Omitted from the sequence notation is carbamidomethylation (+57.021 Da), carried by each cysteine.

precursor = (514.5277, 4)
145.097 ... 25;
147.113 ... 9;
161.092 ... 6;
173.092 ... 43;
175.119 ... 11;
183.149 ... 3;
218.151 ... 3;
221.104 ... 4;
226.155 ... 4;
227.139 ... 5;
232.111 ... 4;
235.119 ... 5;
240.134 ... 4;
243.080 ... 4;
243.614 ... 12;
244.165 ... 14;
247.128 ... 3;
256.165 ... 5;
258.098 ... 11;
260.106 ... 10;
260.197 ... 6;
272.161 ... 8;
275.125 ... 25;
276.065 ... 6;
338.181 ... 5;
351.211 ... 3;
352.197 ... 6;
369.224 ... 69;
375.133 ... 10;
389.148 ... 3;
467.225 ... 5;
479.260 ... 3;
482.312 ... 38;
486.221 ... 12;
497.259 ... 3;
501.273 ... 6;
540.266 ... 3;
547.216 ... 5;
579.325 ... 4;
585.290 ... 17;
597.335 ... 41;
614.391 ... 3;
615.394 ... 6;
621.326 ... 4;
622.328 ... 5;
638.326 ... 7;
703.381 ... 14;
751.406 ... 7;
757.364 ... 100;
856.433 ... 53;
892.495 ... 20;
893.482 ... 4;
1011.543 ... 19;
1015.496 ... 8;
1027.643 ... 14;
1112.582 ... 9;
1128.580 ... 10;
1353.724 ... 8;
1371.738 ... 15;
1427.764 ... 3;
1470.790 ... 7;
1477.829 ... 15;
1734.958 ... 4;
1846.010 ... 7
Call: HHPNVVELQHILHQEPK, probability 99%
Molecular formula: C92H143N29O25; Precursor mass error: +0.3 ppm; Intensity explained: 18%; Cleavages seen: 8 of 16; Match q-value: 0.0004; Protein match: Protein kinase domain-containing protein (NEMVEDRAFT_v1g228964, A7RXS1); Species: Nematostella vectensis; Observed mass: 2054.082 Da
Fragment assignments: y(1) at 147.11 | y(2)-H2O at 226.16 | y(2)-NH3 at 227.14 | b(4)++ at 243.61 | y(2) at 244.17 | a(2) at 247.13 | b(2) at 275.13 | b(4) at 486.22 | b(5) at 585.29 | y(5) at 638.33 | y(6) at 751.41 | y(9)-NH3 at 1112.58 | y(11)-H2O at 1353.72 | y(11) at 1371.74

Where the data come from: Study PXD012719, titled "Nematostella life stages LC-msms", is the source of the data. Taxon: Nematostella vectensis. The protease here was trypsin. The instrument was Q Exactive. Peaks come from MaxQuant's processed lists, in which most multiply charged fragments are given as 1+.